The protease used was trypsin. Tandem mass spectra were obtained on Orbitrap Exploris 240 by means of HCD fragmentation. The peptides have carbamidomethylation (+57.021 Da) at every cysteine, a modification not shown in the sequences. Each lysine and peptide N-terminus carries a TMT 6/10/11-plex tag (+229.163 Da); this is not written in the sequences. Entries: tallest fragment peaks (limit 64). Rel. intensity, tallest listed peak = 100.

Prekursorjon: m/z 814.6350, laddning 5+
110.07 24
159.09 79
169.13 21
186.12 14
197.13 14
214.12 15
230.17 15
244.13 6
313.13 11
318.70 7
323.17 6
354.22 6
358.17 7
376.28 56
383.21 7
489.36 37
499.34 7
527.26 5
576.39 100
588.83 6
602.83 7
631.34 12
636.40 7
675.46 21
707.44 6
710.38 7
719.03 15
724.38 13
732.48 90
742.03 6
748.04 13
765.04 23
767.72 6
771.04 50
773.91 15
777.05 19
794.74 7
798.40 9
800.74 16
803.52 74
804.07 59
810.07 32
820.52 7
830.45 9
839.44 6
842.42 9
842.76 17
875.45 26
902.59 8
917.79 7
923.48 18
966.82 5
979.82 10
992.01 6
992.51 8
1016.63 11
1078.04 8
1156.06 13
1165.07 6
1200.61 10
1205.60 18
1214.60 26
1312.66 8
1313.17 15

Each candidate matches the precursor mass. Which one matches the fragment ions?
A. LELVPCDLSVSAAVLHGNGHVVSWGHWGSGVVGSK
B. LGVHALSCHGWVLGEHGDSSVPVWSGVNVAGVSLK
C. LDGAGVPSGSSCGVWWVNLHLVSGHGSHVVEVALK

It is B, LGVHALSCHGWVLGEHGDSSVPVWSGVNVAGVSLK.

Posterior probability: 99%
Fragment ions: {"110.07": "immonium H", "159.09": "immonium W", "169.13": "int VP-CO", "186.12": "int VN-CO", "197.13": "int VP", "214.12": "int VN", "230.17": "intact tag", "244.13": "int SGV", "318.70": "b(4)++", "354.22": "b(5)++", "358.17": "int SGVN", "376.28": "y(1)", "383.21": "int PVW", "489.36": "y(2)", "499.34": "b(3)", "527.26": "int PVWSG", "576.39": "y(3)", "602.83": "b(9)++", "631.34": "b(10)++", "636.40": "b(4)", "675.46": "y(4)", "707.44": "b(5)", "719.03": "b(18)+++", "724.38": "b(11)++", "732.48": "y(5)", "748.04": "b(19)+++", "773.91": "b(12)++", "777.05": "b(20)+++", "803.52": "y(6)", "810.07": "b(21)+++", "820.52": "b(6)", "830.45": "b(13)++", "842.42": "b(22)+++", "842.76": "b(22)+++ 13C", "875.45": "b(23)+++", "902.59": "y(7)", "923.48": "b(15)++", "992.01": "b(16)++", "992.51": "b(16)++ 13C", "1016.63": "y(8)", "1078.04": "b(18)++", "1156.06": "b(20)-H2O++", "1165.07": "b(20)++", "1205.60": "b(21)-H2O++", "1214.60": "b(21)++", "1312.66": "b(23)++", "1313.17": "b(23)++ 13C"}